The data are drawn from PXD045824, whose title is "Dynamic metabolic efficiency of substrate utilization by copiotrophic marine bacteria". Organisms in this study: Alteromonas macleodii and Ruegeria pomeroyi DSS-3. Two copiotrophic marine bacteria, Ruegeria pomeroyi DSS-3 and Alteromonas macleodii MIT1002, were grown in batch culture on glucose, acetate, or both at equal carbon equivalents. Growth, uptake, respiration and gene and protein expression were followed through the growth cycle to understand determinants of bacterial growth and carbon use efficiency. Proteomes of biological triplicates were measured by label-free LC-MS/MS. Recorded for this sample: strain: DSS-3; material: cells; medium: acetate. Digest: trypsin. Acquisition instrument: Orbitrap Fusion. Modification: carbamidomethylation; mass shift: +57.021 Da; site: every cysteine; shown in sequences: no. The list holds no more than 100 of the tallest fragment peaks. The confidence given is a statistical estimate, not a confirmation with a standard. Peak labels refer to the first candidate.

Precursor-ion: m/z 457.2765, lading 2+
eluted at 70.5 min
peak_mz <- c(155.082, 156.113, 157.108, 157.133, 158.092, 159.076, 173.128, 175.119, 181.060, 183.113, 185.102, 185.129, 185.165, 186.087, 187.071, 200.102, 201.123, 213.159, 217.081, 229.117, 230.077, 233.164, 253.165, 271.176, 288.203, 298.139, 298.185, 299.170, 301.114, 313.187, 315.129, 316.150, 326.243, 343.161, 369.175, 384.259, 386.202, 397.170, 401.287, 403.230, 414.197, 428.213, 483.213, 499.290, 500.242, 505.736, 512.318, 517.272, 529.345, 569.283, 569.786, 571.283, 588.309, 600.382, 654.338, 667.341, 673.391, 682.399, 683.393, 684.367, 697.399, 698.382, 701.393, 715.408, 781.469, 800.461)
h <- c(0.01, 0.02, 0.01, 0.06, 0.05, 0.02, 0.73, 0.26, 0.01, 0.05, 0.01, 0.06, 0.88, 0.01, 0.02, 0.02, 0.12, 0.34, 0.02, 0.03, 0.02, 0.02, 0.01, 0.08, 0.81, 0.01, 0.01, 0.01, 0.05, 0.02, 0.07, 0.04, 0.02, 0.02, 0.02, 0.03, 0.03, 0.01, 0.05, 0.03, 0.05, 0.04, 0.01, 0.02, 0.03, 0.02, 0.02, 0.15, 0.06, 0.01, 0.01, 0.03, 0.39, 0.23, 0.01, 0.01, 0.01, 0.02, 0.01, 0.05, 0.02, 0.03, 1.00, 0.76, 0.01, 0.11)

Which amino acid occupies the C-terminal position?
Arginine, i.e. R.

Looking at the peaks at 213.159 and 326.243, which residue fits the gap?
A residue mass of 113.084, that of leucine or isoleucine (L/I), matches the observed gap of 113.084.

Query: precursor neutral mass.
Taking the proton mass 1.00728 off the m/z and then multiplying by 2 gives 912.538 Da.

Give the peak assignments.
175.119 -> y1, 288.203 -> y2, 403.230 -> y3, 517.272 -> y4, 588.309 -> y5, 701.393 -> y6, 800.461 -> y7, 213.159 -> b2, 326.243 -> b3, 157.108 -> y1-H2O, 158.092 -> y1-NH3, 271.176 -> y2-NH3, 386.202 -> y3-NH3, 500.242 -> y4-NH3, 571.283 -> y5-NH3, 684.367 -> y6-NH3, 185.165 -> a2, 157.133 -> int LA-CO, 185.129 -> int LA, 186.087 -> int AN, 229.117 -> int DL, 230.077 -> int ND, 299.170 -> int LAN, 301.114 -> int AND, 343.161 -> int NDL, 414.197 -> int LAND

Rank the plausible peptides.
LVLANDLR
Confidence: 99%
Apparently also in the isolation window: SIDAQLLR [z=2] - 201.123 -> b2, 316.150 -> b3, 401.287 -> y3, 529.345 -> y4, 600.382 -> y5, 715.408 -> y6